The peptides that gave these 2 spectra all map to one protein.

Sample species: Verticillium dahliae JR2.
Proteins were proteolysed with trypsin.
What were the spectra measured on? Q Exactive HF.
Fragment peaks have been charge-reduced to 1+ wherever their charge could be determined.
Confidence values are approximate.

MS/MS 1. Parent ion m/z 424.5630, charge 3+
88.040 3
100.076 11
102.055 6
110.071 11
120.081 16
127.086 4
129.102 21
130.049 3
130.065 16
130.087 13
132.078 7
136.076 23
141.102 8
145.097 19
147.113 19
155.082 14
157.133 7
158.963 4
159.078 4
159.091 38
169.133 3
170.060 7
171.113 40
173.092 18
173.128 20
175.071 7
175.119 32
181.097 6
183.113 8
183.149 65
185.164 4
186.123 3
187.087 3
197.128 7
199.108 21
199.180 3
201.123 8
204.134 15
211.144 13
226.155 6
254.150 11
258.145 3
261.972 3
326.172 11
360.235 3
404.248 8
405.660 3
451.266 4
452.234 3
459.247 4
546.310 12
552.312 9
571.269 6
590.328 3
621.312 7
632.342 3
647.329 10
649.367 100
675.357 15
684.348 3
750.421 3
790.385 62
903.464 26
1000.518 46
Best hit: ATVPIDEWK(cam)R (confidence 0.90)
Fragment assignments:
ion	m/z
y5	790.385
y7	1000.518
Imm-W	159.091
y1	175.119
y6	903.464
a2	145.097
b2	173.092
y4	675.357
b2-H2O	155.082
y3	546.310
b3-H2O	254.150
int. PID	326.172
Imm-E	102.055
Imm-D	88.040
y2	360.235
y6^2	452.234

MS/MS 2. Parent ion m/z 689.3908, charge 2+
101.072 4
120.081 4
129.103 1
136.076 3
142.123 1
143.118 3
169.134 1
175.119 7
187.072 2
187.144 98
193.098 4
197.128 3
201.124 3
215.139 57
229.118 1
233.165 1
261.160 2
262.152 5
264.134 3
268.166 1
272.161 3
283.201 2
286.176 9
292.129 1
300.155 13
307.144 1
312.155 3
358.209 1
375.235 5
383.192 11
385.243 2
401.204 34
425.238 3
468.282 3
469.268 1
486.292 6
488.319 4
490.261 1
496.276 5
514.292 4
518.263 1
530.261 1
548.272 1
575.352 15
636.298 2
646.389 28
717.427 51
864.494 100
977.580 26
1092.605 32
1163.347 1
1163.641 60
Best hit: TLADIFAASILSR (confidence 0.99)
Fragment assignments:
ion	m/z
y8	864.494
a2	187.144
y11	1163.641
b2	215.139
y7	717.427
b4	401.204
y10	1092.605
y6	646.389
y9	977.580
y5	575.352
int. LAD	300.155
b4-H2O	383.192
b3	286.176
y1	175.119
a5	486.292
b5-H2O	496.276
y3	375.235
y2	262.152
Imm-F	120.081
b5	514.292
y4	488.319
int. SI	201.124
b2-H2O	197.128
int. ASI	272.161
int. AD	187.072
int. ASIL	385.243
int. IF	261.160
b3-H2O	268.166
int. IF-CO	233.165
int. DI	229.118
y3-NH3	358.209

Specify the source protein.
Elongation factor 1-gamma (BJF96_g5925, A0A2J8CL00).

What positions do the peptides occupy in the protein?
TLADIFAASILSR (156-168), ATVPIDEWKR (257-266).

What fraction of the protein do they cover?
23 of 407 residues covered (6%).